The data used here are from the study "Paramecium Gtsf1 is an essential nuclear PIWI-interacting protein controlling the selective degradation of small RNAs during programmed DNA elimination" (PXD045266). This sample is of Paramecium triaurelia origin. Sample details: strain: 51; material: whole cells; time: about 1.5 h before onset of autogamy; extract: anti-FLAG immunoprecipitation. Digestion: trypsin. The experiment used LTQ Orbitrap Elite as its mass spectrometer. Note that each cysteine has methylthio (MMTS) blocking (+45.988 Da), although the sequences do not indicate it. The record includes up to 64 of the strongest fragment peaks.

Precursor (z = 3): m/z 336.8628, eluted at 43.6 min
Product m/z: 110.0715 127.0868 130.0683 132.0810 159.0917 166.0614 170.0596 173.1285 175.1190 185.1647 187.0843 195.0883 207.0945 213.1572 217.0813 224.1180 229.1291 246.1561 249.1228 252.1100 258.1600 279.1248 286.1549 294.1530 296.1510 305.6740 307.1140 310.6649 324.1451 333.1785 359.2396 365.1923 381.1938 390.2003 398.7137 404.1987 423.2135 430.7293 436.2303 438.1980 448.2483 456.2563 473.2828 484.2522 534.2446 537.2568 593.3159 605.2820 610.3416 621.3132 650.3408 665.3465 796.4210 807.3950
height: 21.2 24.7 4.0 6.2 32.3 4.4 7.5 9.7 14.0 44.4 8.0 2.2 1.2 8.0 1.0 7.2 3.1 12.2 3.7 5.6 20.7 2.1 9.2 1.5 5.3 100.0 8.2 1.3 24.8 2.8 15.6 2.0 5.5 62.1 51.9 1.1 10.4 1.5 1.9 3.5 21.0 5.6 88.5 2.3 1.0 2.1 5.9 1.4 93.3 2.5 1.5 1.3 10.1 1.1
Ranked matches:
1) IVWHNIAR | very strong, 99%
Modifications: none
Calculated mass: 1007.5665 Da
Precursor mass error: +0.1 ppm
Bonds covered: 7 of 7
Residues whose order the peaks leave open: none
Fragment matches:
y1	175.1190
y2	246.1561
y3	359.2396
y4	473.2828
y5	610.3416
y5++	305.6740
y6	796.4210
y6++	398.7137
y7++	448.2483
b2	213.1572
b5	650.3408
y2-NH3	229.1291
y4-NH3	456.2563
y5-NH3	593.3159
y6-NH3++	390.2003
a2	185.1647
int(HN)	252.1100
int(VW-CO)	258.1600
int(VW)	286.1549
int(WH-CO)	296.1510
int(WH)	324.1451
int(HNI)	365.1923
int(VWH)	423.2135
int(HNIA)	436.2303
int(VWHN)	537.2568
imm(H)	110.0715
imm(W)	159.0917